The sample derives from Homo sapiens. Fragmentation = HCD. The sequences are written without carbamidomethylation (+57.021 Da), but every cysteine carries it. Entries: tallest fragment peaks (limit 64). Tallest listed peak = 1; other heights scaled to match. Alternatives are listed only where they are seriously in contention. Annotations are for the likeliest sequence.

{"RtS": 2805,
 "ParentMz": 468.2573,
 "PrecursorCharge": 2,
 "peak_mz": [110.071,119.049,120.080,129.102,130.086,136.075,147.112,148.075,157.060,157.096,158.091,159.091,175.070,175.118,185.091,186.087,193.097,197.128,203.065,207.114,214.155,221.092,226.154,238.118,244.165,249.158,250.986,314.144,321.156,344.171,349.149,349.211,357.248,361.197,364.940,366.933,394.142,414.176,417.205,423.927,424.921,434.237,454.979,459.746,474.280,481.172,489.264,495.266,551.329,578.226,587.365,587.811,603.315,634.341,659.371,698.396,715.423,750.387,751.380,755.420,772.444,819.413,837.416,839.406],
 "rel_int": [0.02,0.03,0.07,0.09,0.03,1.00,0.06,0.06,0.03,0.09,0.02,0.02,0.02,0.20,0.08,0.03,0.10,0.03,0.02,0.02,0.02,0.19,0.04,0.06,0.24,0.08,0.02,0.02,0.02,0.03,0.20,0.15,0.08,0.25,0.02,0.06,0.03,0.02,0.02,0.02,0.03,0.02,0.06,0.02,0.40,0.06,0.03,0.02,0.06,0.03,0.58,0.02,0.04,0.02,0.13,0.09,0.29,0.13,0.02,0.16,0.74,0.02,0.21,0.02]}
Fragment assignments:
y1 +R	175.118
y2 +W	361.197
y3 +L	474.280
y4 +L	587.365
y5 +Q	715.423
y6 +G	772.444
b2 +YG	221.092
b3 +Q	349.149
y1-17	158.091
y2-17	344.171
y5-17	698.396
y6-17	755.420
a2	193.097
a3	321.156
precursor-17^2+	459.746
internal GQ	186.087
immonium Y	136.075
immonium W	159.091
Putative IDs: {"YGQLLWR": "very strong"}
Modified residues: none
Formula: C45H66N12O10
Error: -2.6 ppm
Share of listed intensity explained: 64%
From protein: Cryptochrome-1 (CRY1, Q16526)
Protein positions: 287-293
Taxon: Homo sapiens
Observed mass: 934.500 Da